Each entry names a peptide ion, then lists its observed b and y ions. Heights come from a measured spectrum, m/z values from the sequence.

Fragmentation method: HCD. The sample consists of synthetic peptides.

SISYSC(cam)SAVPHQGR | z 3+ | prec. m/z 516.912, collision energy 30
175.119 2 "y1" | 201.123 20 "b2" | 232.140 5 "y2" | 249.133 1 "y4(2+)" | 288.155 4 "b3"
297.659 7 "y5(2+)" | 360.199 5 "y3" | 426.228 2 "y8(2+)" | 497.258 4 "y4" | 506.243 7 "y9(2+)"
549.759 15 "y10(2+)" | 594.311 100 "y5" | 631.291 5 "y11(2+)" | 674.807 17 "y12(2+)" | 693.379 12 "y6"
764.416 8 "y7" | 851.448 15 "y8" | 1011.479 5 "y9" | 1098.511 8 "y10"

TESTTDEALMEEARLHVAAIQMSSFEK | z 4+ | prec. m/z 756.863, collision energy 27
147.113 24 "y1" | 231.098 100 "b2" | 276.155 3 "y2" | 318.130 11 "b3" | 423.224 3 "y3"
510.256 9 "y4" | 597.288 13 "y5" | 606.317 3 "y16(3+)" | 649.332 3 "y17(3+)" | 662.314 3 "b18(3+)"
674.340 7 "y12(2+)" | 693.012 3 "y18(3+)" | 728.328 17 "y6" | 754.385 3 "y20(3+)" | 808.932 4 "y14(2+)"
835.742 6 "y22(3+)" | 844.451 6 "y15(2+)" | 856.387 19 "y7" | 869.424 27 "y23(3+)" | 903.107 11 "y24(3+)"
908.972 11 "y16(2+)" | 932.118 57 "y25(3+)" | 969.471 21 "y8" | 973.494 17 "y17(2+)" | 975.132 3 "y26(3+)"
1039.014 24 "y18(2+)" | 1040.508 24 "y9" | 1095.556 23 "y19(2+)" | 1111.545 27 "y10" | 1131.074 8 "y20(2+)"
1195.596 4 "y21(2+)" | 1210.614 8 "y11" | 1253.109 10 "y22(2+)" | 1303.633 8 "y23(2+)"

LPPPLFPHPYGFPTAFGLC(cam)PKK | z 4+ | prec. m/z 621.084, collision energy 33
147.113 31 "y1" | 211.144 88 "b2" | 275.208 7 "y2" | 308.197 11 "b3" | 323.191 7 "y5(2+)"
351.702 13 "y6(2+)" | 372.261 53 "y3" | 405.250 7 "b4" | 425.236 28 "y7(2+)" | 528.274 6 "y14(3+)"
532.291 41 "y4" | 559.805 42 "y10(2+)" | 633.339 7 "y11(2+)" | 645.375 20 "y5" | 655.334 5 "y17(3+)"
661.850 9 "y12(2+)" | 682.364 23 "b12(2+)" | 702.397 100 "y6" | 725.380 24 "y19(3+)" | 757.731 73 "y20(3+)"
791.908 37 "y14(2+)" | 849.465 77 "y7" | 908.964 12 "y16(2+)" | 920.502 48 "y8" | 1021.550 23 "y9"
1039.040 7 "y18(2+)" | 1087.566 15 "y19(2+)" | 1118.603 60 "y10" | 1265.671 6 "y11" | 1322.693 16 "y12"
1582.809 7 "y14"